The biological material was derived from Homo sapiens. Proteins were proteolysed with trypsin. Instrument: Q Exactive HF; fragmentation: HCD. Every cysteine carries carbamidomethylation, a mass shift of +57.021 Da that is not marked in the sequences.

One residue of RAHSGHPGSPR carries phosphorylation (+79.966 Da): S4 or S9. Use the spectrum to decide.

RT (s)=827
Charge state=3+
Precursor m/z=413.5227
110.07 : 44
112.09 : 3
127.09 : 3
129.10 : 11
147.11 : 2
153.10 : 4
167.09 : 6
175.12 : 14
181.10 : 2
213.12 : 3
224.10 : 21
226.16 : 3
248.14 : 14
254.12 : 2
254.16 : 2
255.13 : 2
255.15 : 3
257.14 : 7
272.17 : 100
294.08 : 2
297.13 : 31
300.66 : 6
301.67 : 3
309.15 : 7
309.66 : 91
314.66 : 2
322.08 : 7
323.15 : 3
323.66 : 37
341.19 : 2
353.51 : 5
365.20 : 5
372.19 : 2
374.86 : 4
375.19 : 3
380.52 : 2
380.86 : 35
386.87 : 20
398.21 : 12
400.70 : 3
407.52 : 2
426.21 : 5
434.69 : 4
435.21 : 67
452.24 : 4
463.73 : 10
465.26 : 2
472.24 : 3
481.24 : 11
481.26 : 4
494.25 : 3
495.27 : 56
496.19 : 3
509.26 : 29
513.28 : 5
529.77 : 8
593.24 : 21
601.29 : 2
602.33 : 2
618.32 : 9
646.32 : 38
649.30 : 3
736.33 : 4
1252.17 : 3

site: S9 | peptide: RAHSGHPGS[+79.9663]PR. Ion(s) y5(2+) at 297.13, b6(2+) at 323.66 and b6 at 646.32: match for S9, no match for S4.

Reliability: confident
Fragment assignments:
immonium H	110.07
immonium R-NH3	112.09
y1	175.12
y5-H3PO4(2+)	248.14
y2-H2O	254.16
b5(2+)	255.13
y2-NH3	255.15
y2	272.17
y5(2+)	297.13
b6-H2O(2+)	314.66
internal-PGS[+79.9663]	322.08
b6(2+)	323.66
y3-H3PO4	341.19
b3	365.20
b7(2+)	372.19
precursor-H3PO4(3+)	380.86
y4-H3PO4	398.21
b8(2+)	400.70
precursor-H2O(3+)	407.52
b4-NH3	435.21
b4	452.24
a5	481.26
y5-H3PO4	495.27
y4	496.19
b5	509.26
y5	593.24
a6	618.32
b6	646.32